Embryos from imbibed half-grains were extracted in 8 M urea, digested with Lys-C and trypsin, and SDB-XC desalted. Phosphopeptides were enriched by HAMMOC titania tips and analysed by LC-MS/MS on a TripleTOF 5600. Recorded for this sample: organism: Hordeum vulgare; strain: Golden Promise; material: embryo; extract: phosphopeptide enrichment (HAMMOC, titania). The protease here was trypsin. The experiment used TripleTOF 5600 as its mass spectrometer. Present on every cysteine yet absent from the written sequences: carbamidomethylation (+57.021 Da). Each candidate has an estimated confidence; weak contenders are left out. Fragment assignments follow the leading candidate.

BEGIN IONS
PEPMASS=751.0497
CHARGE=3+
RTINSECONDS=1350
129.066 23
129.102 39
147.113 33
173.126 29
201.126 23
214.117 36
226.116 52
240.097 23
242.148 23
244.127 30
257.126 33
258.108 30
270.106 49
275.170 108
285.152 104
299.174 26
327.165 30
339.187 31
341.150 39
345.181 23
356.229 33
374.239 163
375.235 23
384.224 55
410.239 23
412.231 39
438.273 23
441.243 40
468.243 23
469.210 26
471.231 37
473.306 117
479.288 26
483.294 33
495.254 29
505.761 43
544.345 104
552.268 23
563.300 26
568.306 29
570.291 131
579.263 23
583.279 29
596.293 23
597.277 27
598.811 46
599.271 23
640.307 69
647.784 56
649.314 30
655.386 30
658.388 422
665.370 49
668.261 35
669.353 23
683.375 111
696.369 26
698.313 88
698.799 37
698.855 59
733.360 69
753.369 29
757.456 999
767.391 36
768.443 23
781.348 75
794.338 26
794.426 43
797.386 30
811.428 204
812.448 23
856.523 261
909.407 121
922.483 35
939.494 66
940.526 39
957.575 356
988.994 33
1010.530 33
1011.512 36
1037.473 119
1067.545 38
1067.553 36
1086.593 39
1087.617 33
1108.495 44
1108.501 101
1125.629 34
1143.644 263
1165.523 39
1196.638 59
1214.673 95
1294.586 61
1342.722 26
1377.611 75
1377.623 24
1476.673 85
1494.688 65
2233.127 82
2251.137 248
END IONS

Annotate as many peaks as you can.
[(147.113, "y1 +K"), (275.170, "y3 +GA"), (374.239, "y4 +V"), (473.306, "y5 +V"), (544.345, "y6 +A"), (658.388, "y7 +N"), (757.456, "y8 +V"), (856.523, "y9 +V"), (957.575, "y10 +T"), (479.288, "y10^2"), (1143.644, "y12 +GE"), (1214.673, "y13 +A"), (1342.722, "y14 +Q"), (244.127, "b2 +DK"), (345.181, "b3 +T"), (668.261, "b6 +GS(+79.97)V"), (781.348, "b7 +L"), (909.407, "b8 +Q"), (1037.473, "b9 +Q"), (1108.501, "b10 +A"), (1165.523, "b11 +G"), (1294.586, "b12 +E"), (647.784, "b12^2"), (698.313, "b13^2 +T"), (1494.688, "b14 +V"), (797.386, "b15^2 +V"), (988.994, "b19^2"), (129.102, "y1-H2O"), (201.126, "y2-NH3"), (356.229, "y4-H2O"), (1125.629, "y12-H2O"), (226.116, "b2-H2O"), (327.165, "b3-H2O"), (570.291, "b6-H3PO4"), (683.375, "b7-H3PO4"), (811.428, "b8-H3PO4"), (939.494, "b9-H3PO4"), (1010.530, "b10-H3PO4"), (505.761, "b10-H3PO4^2"), (1067.545, "b11-H3PO4"), (1377.611, "b13-H2O"), (649.314, "b13-H3PO4^2"), (1476.673, "b14-H2O"), (698.855, "b14-H3PO4^2"), (2251.137, "prec"), (129.066, "AG internal"), (214.117, "VN internal"), (240.097, "AGE-H2O internal"), (242.148, "LQ internal"), (257.126, "QQ internal"), (258.108, "AGE internal"), (384.224, "VVNA internal"), (441.243, "LQQA internal")]

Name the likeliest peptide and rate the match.
* DKTGS(+79.97)VLQQAGETVVNAVVGAK | 0.90
* DKT(+79.97)GSVLQQAGETVVNAVVGAK | 0.10
Same sequence; the site is what is uncertain.

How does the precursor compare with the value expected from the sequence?
A theoretical m/z of 751.0492 puts the error at +0.7 ppm.

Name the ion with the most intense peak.
m/z 757.456 = y8; the last 8 residues (VNAVVGAK), charge 1+.

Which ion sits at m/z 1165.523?
At m/z 1165.523: b11, corresponding to the first 11 residues (DKTGSVLQQAG), charge 1+.

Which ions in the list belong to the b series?
b2, b3, b6, b7, b8, b9, b10, b11, b12, b13, b14, b15 and b19.